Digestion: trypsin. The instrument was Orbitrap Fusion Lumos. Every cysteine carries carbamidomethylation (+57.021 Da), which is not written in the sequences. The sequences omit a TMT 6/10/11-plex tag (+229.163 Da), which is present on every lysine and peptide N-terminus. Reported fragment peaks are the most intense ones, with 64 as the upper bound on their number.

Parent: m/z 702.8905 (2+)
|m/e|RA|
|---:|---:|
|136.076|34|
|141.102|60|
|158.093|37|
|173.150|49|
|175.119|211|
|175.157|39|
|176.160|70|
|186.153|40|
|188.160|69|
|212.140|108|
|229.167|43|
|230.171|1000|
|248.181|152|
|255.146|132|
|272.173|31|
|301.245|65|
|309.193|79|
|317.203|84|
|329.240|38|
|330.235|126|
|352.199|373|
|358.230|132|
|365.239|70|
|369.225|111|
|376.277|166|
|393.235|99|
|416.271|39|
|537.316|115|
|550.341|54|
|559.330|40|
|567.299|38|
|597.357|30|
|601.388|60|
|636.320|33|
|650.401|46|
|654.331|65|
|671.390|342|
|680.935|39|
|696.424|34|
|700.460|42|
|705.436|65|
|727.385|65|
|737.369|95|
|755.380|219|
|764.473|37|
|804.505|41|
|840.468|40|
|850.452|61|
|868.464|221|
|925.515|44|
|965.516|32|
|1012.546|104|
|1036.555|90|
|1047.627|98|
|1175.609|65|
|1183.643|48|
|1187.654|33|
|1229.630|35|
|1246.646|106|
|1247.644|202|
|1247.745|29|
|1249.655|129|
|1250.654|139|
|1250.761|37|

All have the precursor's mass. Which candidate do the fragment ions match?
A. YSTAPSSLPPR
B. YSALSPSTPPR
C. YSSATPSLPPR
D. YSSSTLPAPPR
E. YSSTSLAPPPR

D, namely YSSSTLPAPPR.

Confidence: very strong, 99%
Peak labels:
136.076 imm Y
158.093 y1-NH3
175.119 y1
230.171 cleaved tag
255.146 y2-NH3
272.173 y2
352.199 y3-NH3
365.239 a1
369.225 y3
393.235 b1
537.316 y5
567.299 b3
636.320 b4-H2O
650.401 y6
654.331 b4
727.385 a5
737.369 b5-H2O
755.380 b5
840.468 a6
850.452 b6-H2O
868.464 b6
925.515 y9
965.516 b7
1012.546 y10
1036.555 b8